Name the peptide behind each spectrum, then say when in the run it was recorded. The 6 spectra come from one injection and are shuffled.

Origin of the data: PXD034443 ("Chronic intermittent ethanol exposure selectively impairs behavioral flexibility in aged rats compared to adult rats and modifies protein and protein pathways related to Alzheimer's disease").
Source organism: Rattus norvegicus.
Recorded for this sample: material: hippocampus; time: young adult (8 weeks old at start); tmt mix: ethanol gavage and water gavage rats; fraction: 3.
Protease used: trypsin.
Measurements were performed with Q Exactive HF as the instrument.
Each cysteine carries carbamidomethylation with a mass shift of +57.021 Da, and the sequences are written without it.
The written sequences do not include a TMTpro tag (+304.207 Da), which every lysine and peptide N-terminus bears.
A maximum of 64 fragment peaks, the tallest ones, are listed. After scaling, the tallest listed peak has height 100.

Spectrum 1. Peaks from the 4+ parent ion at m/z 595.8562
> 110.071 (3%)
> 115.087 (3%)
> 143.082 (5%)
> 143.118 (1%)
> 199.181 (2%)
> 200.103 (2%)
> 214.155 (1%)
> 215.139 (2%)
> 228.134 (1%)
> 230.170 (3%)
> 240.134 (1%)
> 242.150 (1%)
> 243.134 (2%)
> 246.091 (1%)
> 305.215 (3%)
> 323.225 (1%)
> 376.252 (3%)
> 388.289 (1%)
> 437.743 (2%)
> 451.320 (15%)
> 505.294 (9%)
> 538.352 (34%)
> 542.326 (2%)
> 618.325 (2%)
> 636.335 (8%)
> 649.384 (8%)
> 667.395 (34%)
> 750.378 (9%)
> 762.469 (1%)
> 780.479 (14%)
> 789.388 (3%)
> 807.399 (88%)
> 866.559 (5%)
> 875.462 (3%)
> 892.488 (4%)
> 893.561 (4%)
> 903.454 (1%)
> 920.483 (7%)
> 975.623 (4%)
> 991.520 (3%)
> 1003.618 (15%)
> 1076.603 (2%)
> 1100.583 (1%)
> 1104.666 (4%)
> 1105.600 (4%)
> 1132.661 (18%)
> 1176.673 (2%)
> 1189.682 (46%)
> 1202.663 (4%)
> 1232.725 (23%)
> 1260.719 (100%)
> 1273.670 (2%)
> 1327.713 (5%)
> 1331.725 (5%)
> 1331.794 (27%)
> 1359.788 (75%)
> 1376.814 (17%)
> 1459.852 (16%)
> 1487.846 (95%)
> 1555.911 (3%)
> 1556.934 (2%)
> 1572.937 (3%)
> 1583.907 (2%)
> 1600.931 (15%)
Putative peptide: KEHEGAVQLLESK (high, 99%)
Ions assigned: 110.071 -> Imm-H, 214.155 -> int. QL-CO, 215.139 -> int. LE-CO, 228.134 -> int. VQ, 242.150 -> int. QL, 243.134 -> int. LE, 305.215 -> intact tag, 451.320 -> y1, 538.352 -> y2, 649.384 -> y3-H2O, 667.395 -> y3, 762.469 -> y4-H2O, 780.479 -> y4, 866.559 -> b2, 893.561 -> y5, 975.623 -> a3, 1003.618 -> b3, 1104.666 -> a4, 1132.661 -> b4, 1189.682 -> b5, 1232.725 -> a6, 1260.719 -> b6, 1331.794 -> a7, 1359.788 -> b7, 1459.852 -> a8, 1487.846 -> b8, 1572.937 -> a9, 1583.907 -> b9-NH3, 1600.931 -> b9
Eluted at 57.4 min

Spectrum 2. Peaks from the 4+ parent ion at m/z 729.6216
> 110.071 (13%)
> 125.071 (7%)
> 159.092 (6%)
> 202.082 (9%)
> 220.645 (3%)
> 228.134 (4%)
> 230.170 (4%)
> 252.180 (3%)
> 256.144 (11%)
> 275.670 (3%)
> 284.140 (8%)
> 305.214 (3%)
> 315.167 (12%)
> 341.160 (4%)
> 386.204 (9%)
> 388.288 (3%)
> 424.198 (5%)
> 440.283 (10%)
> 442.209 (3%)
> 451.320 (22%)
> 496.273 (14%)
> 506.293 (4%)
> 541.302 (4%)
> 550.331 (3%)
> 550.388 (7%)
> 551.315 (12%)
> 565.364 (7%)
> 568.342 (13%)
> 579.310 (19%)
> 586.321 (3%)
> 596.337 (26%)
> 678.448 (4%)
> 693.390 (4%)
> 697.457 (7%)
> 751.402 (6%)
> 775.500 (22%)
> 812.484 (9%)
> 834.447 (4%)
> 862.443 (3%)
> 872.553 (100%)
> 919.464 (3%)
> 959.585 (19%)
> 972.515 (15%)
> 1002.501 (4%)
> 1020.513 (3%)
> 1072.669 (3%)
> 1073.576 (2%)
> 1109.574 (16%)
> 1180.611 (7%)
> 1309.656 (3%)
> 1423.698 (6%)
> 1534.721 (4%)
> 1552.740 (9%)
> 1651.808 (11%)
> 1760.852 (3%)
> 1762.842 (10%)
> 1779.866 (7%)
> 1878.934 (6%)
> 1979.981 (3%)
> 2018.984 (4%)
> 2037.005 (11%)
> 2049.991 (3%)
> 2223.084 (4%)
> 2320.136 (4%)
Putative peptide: QYPWGTVQVENEAHCDFVK (high, 99%)
Ions assigned: 110.071 -> Imm-H, 159.092 -> Imm-W, 228.134 -> int. VQ, 256.144 -> int. PW-CO, 284.140 -> int. PW, 305.214 -> intact tag, 341.160 -> int. PWG, 386.204 -> int. GTVQ, 442.209 -> int. PWGT, 451.320 -> y1, 550.388 -> y2, 568.342 -> a2, 579.310 -> b2-NH3, 596.337 -> b2, 693.390 -> b3, 697.457 -> y3, 812.484 -> y4, 862.443 -> b4-NH3, 919.464 -> b5-NH3, 972.515 -> y5, 1020.513 -> b6-NH3, 1109.574 -> y6, 1180.611 -> y7, 1309.656 -> y8, 1423.698 -> y9, 1534.721 -> y10-H2O, 1552.740 -> y10, 1651.808 -> y11, 1762.842 -> y12-NH3, 1779.866 -> y12, 1878.934 -> y13, 1979.981 -> y14, 2018.984 -> y15-H2O, 2037.005 -> y15, 2223.084 -> y16, 2320.136 -> y17
Eluted at 70.6 min

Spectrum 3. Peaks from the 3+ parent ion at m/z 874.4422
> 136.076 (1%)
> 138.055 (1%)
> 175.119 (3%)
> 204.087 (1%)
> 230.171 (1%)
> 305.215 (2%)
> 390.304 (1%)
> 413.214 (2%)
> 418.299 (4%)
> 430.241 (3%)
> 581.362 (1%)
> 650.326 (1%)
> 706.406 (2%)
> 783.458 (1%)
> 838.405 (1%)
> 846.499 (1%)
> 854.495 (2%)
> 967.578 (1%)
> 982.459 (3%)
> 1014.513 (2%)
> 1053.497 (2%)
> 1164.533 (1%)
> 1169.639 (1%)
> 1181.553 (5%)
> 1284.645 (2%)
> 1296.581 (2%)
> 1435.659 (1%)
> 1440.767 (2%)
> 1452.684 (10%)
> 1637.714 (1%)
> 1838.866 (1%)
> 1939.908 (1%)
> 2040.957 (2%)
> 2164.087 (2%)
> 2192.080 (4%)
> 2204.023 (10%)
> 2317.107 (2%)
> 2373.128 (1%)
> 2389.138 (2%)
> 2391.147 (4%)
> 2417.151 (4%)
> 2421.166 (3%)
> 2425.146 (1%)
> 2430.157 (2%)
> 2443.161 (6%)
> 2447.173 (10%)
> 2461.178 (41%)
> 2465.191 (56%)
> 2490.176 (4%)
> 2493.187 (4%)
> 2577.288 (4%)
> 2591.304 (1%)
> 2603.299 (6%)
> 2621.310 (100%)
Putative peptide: IYTTALSDRDQAGSSTGYPASR (high, 99%)
Ions assigned: 136.076 -> Imm-Y, 175.119 -> y1, 305.215 -> intact tag, 390.304 -> a1, 413.214 -> y4-NH3, 418.299 -> b1, 430.241 -> y4, 581.362 -> b2, 650.326 -> y6, 783.458 -> b4, 838.405 -> y8, 854.495 -> b5, 967.578 -> b6, 982.459 -> y10, 1053.497 -> y11, 1164.533 -> y12-NH3, 1169.639 -> b8, 1181.553 -> y12, 1296.581 -> y13, 1435.659 -> y14-NH3, 1440.767 -> b10, 1452.684 -> y14, 1637.714 -> y16-NH3, 1838.866 -> y18, 1939.908 -> y19, 2040.957 -> y20, 2164.087 -> a18, 2192.080 -> b18, 2204.023 -> y21, 2430.157 -> b21-NH3, 2621.310 -> p
Eluted at 59.3 min

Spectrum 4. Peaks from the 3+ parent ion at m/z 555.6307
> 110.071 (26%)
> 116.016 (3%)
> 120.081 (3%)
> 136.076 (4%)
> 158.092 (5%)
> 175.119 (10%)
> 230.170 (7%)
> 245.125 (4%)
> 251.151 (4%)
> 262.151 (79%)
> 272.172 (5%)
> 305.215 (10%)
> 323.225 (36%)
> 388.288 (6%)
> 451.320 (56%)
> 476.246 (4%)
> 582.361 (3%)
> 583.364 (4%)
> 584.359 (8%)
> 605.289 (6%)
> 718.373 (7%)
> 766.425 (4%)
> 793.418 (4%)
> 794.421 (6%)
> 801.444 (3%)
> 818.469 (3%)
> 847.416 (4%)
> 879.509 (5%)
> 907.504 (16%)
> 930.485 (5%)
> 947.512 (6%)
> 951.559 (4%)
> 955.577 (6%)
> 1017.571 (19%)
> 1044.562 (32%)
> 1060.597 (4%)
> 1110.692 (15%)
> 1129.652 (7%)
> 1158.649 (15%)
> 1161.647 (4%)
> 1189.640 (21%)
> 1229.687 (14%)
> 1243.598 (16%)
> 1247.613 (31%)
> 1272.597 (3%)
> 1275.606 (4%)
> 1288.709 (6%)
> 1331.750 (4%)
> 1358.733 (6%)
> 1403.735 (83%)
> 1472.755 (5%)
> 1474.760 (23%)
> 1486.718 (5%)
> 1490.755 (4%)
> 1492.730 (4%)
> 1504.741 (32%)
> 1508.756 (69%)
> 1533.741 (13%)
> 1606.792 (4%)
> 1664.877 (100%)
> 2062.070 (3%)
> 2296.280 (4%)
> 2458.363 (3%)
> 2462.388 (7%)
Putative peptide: VREEEIEVDSR (high, 99%)
Ions assigned: 158.092 -> y1-NH3, 175.119 -> y1, 245.125 -> y2-NH3, 262.151 -> y2, 305.215 -> intact tag, 476.246 -> y4, 605.289 -> y5, 718.373 -> y6, 801.444 -> b4-NH3, 818.469 -> b4, 847.416 -> y7, 930.485 -> b5-NH3, 947.512 -> b5, 1060.597 -> b6, 1161.647 -> a7, 1189.640 -> b7, 1243.598 -> y10-H2O, 1288.709 -> b8, 1403.735 -> b9, 1472.755 -> b10-H2O, 1490.755 -> b10, 1664.877 -> p
Eluted at 41.0 min

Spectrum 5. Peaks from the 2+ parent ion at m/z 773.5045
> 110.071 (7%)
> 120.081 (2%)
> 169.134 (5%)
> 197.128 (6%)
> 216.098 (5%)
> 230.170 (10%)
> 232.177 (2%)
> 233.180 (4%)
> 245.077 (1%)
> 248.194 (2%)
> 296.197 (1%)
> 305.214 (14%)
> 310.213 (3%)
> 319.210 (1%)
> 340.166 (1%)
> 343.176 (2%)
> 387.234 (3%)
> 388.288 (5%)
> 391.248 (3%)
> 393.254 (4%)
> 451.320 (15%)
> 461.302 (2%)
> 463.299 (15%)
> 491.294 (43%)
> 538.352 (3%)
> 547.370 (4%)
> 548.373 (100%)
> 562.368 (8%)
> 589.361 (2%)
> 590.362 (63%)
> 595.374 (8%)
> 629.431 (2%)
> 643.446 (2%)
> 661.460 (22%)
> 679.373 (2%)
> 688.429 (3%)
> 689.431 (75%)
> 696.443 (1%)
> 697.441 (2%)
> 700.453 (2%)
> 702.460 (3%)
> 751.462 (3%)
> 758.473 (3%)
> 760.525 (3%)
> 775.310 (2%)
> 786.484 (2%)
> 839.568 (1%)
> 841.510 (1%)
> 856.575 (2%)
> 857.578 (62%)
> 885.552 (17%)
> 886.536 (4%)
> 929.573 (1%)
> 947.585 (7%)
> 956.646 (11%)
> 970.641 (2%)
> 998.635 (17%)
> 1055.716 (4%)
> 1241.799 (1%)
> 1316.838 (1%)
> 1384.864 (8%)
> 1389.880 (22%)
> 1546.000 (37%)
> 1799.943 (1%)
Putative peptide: WVVPVLPK (high, 99%)
Ions assigned: 169.134 -> int. VP-CO, 197.128 -> int. VP, 296.197 -> int. VVP, 305.214 -> intact tag, 310.213 -> int. PVL, 451.320 -> y1, 463.299 -> a1, 491.294 -> b1, 548.373 -> y2, 562.368 -> a2, 590.362 -> b2, 643.446 -> y3-H2O, 661.460 -> y3, 689.431 -> b3, 760.525 -> y4, 786.484 -> b4, 857.578 -> y5, 885.552 -> b5, 956.646 -> y6, 970.641 -> a6, 998.635 -> b6, 1055.716 -> y7, 1546.000 -> p
Eluted at 98.1 min

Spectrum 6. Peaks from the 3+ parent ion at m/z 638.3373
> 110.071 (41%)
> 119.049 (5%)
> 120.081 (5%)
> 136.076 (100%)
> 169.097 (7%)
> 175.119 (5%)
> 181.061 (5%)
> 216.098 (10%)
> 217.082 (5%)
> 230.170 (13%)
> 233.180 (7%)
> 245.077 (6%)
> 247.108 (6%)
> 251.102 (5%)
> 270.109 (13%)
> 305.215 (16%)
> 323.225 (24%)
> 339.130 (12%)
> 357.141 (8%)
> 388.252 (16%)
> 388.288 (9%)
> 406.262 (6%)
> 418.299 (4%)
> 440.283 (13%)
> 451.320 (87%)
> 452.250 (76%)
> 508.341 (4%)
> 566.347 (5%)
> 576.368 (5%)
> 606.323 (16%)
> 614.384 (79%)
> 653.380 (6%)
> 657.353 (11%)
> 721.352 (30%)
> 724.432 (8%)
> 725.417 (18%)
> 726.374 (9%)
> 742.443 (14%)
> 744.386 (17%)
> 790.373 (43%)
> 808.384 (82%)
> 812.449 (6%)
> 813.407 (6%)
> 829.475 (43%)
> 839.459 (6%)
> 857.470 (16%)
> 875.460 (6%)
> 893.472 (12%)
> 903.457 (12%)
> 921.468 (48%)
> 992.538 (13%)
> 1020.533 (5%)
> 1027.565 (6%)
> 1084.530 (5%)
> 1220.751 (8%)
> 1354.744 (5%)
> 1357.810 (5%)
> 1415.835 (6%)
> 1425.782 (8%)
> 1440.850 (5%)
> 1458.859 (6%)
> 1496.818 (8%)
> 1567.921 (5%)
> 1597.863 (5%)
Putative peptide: M[Oxidation]PGDSLYSQYK (high, 99%)
Ions assigned: 136.076 -> Imm-Y, 216.098 -> int. SQ, 251.102 -> int. YS, 270.109 -> int. PGD, 305.215 -> intact tag, 357.141 -> int. PGDS, 451.320 -> y1, 452.250 -> b1, 606.323 -> b3, 614.384 -> y2, 657.353 -> b4-CH4SO, 721.352 -> b4, 724.432 -> y3-H2O, 725.417 -> y3-NH3, 742.443 -> y3, 744.386 -> b5-CH4SO, 790.373 -> b5-H2O, 808.384 -> b5, 812.449 -> y4-NH3, 829.475 -> y4, 857.470 -> b6-CH4SO, 893.472 -> a6, 903.457 -> b6-H2O, 921.468 -> b6, 992.538 -> y5, 1020.533 -> b7-CH4SO, 1084.530 -> b7
Eluted at 65.2 min